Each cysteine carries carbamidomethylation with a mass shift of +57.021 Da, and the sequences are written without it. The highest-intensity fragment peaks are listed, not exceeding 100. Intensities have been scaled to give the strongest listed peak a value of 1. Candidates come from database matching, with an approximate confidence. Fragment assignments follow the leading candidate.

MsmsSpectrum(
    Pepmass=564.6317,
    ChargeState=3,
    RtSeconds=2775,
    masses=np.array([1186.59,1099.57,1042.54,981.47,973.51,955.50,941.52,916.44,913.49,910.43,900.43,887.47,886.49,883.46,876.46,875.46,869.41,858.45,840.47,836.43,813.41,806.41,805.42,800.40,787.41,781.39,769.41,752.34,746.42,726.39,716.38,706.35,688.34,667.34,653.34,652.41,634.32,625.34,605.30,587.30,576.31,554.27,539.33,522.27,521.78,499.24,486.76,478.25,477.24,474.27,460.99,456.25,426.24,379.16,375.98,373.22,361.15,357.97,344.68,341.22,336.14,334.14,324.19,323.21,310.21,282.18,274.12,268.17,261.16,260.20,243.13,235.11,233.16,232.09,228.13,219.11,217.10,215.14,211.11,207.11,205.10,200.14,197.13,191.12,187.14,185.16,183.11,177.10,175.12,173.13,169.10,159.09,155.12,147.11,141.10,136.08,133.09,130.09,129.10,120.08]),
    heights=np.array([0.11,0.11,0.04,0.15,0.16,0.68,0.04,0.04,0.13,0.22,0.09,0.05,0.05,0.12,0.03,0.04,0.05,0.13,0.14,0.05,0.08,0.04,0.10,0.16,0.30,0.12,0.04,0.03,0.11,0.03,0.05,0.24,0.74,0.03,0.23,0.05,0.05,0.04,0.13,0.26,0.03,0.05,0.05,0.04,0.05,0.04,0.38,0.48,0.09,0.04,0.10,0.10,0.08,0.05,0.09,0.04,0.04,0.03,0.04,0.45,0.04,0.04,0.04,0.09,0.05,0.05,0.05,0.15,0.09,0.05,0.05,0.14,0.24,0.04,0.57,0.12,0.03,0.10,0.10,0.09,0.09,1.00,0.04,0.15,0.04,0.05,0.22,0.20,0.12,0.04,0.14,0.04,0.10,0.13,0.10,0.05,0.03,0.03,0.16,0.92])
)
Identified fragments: 200.14 -> a2, 120.08 -> immonium F, 688.34 -> y6-H2O, 955.50 -> y9-H2O, 228.13 -> b2, 478.25 -> y9-H2O 2+, 341.22 -> b3, 787.41 -> y7-H2O, 587.30 -> y5-H2O, 706.35 -> y6, 233.16 -> int. LF-CO, 973.51 -> y9, 268.17 -> int. PAV, 235.11 -> int. FS, 169.10 -> int. PA, 858.45 -> y8-H2O, 605.30 -> y5, 175.12 -> y1, 1099.57 -> y11-H2O, 1186.59 -> y12-H2O, 456.25 -> y4-H2O, 211.11 -> b2-NH3, 805.42 -> y7, 141.10 -> int. PA-CO, 207.11 -> int. FS-CO, 261.16 -> int. LF, 323.21 -> b3-H2O, 521.78 -> y10-H2O 2+, 887.47 -> b9, 379.16 -> int. FSGS, 474.27 -> y4, 373.22 -> y3, 324.19 -> b3-NH3, 1042.54 -> y10-H2O, 334.14 -> int. TMT, 232.09 -> int. SGS, 344.68 -> y6-H2O 2+, 876.46 -> y8, 217.10 -> int. FS-H2O, 667.34 -> y13-H2O 2+
Rank 1: NLLFSGSPAVTMTPTR (very high, 99%)
Modified residues: none
Monoisotopic mass: 1690.8712 Da
Bond coverage: 10 of 15
Precursor neutral mass: 1690.873 Da

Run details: The sample is from Homo sapiens. The digesting enzyme was trypsin. Peptide fragmentation: HCD.